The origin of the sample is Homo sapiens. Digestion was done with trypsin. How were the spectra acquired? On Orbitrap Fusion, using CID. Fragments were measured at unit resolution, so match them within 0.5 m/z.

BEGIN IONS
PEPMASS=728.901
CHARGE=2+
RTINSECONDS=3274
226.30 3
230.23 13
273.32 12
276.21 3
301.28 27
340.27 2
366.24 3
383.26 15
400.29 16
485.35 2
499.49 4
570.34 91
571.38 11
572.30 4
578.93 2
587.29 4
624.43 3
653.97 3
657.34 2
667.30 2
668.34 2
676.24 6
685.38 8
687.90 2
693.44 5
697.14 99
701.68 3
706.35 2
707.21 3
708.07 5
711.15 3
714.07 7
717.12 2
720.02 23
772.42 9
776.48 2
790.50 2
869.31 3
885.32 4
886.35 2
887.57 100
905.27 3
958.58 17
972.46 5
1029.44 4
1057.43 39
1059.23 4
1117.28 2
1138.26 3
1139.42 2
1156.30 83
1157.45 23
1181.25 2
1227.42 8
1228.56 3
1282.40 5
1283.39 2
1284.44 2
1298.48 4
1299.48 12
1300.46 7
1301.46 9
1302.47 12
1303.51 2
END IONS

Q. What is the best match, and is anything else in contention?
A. [TMT6plex]-APSSLSDAVPQR
Probability correct: 99%

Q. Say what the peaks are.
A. 400.29 [y3]; 499.49 [y4]; 570.34 [y5]; 972.46 [y9]; 1156.30 [y11]; 301.28 [b1]; 485.35 [b3]; 887.57 [b7]; 958.58 [b8]; 1057.43 [b9]; 383.26 [y3-NH3]; 273.32 [a1]; 657.34 [a5]; 685.38 [y6 or b5]; 772.42 [y7 or b6]; 720.02 [p-H2O 2+]; 571.38 [y5 isotope]; 1157.45 [y11 isotope]

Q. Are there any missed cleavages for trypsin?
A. Missed sites: 0.

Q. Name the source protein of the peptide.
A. SURP and G-patch domain-containing protein 2 (SUGP2, Q8IX01), residues 570 to 581.

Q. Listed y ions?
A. y3, y4, y5, y9 and y11.

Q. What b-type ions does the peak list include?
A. b1, b3, b7, b8 and b9.